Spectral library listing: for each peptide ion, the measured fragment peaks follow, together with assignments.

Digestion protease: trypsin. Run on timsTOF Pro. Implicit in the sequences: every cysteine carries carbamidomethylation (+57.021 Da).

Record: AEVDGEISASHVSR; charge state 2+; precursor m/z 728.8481
157.794	2	?
262.151	20	y(2)+
328.110	29	?
415.174	18	b(4)+
486.253	13	?
498.279	15	y(4)+
499.270	25	?
554.270	27	?
584.772	16	?
585.312	18	y(5)+
586.312	19	?
587.320	22	?
601.249	17	b(6)+
628.813	27	y(12)++
648.749	17	?
693.824	17	?
730.857	16	?
731.720	5	?
743.377	53	y(7)+
745.388	11	?
745.510	7	?
797.416	19	?
806.464	8	?
856.457	100	y(8)+
959.430	13	b(10)+
985.501	46	y(9)+
988.527	10	?
1006.710	21	?
1042.497	13	?
1043.517	2	?
1157.536	39	y(11)+
1158.540	49	y(11)+ M+1
1256.593	13	?
1257.617	8	?
1333.035	2	?
Match confidence: firm, 99%

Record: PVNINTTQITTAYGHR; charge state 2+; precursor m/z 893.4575
311.169	65	b(3)+
369.190	16	?
379.231	17	?
396.261	15	a(4)+
397.258	19	?
413.181	30	?
424.256	40	b(4)+
442.278	21	?
493.268	29	?
510.308	20	?
526.255	30	?
532.256	44	y(4)+
538.290	55	?
538.302	20	b(5)+
553.257	17	?
567.329	15	?
603.294	26	y(5)+
604.300	32	?
622.322	18	b(6)-NH3+
624.803	16	?
625.306	31	?
639.325	18	?
640.341	21	?
646.808	20	?
682.334	26	?
704.335	20	?
704.356	15	y(6)+
706.347	18	?
706.360	17	?
723.832	24	?
726.332	17	?
735.349	23	?
740.375	16	?
743.351	27	?
748.418	15	?
786.879	23	y(14)-NH3++
795.390	27	?
795.404	22	y(14)++
795.900	73	?
796.412	39	?
805.378	100	?
871.936	24	?
875.203	25	?
884.928	38	?
884.949	49	precursor-NH3++
887.892	23	?
895.441	16	?
897.226	26	?
897.543	19	?
918.465	43	y(8)+
965.522	20	?
981.516	36	?
1029.508	32	y(9)-NH3+
1046.522	47	y(9)+
1065.554	25	b(10)-NH3+
1147.577	69	y(10)+
1148.607	15	?
1236.627	16	?
1248.633	18	y(11)+
1249.619	25	?
1251.639	15	?
1362.686	24	y(12)+
1419.717	26	?
1431.703	16	?
Match confidence: firm, 99%